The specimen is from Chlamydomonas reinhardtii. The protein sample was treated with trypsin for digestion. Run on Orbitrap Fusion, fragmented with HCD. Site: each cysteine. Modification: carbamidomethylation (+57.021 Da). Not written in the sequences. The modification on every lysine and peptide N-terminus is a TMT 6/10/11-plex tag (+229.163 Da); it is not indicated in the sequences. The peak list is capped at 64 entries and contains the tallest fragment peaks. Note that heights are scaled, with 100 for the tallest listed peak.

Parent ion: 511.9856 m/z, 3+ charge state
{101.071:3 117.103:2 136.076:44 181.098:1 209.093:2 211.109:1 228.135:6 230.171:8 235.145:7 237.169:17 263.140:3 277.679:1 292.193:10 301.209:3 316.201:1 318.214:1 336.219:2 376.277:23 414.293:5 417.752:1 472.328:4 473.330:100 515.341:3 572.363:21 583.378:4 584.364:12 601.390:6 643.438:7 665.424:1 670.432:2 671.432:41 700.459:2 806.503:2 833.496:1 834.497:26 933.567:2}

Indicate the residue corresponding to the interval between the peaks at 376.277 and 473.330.
Observed 97.053, residue mass 97.053, matched to proline (P).

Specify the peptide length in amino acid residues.
The peptide is 10 residues long.

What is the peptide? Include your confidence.
AITGVYVQPK
Assignment confidence: 0.99
Could also be: -

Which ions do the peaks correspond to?
ion	m/z
imm Q	101.07
imm Y	136.08
int VQ	228.14
intact tag	230.17
int VY-CO	235.15
y2^2+	237.17
int VY	263.14
b1	301.21
y1	376.28
b2	414.29
y2	473.33
b3	515.34
b4	572.36
y3-H2O	583.38
y3-NH3	584.36
y3	601.39
a5	643.44
b5	671.43
y4	700.46
a6	806.50
b6	834.50
b7	933.57

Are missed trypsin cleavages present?
There are none.

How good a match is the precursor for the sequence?
The expected m/z is 511.9850, making the error +1.1 ppm.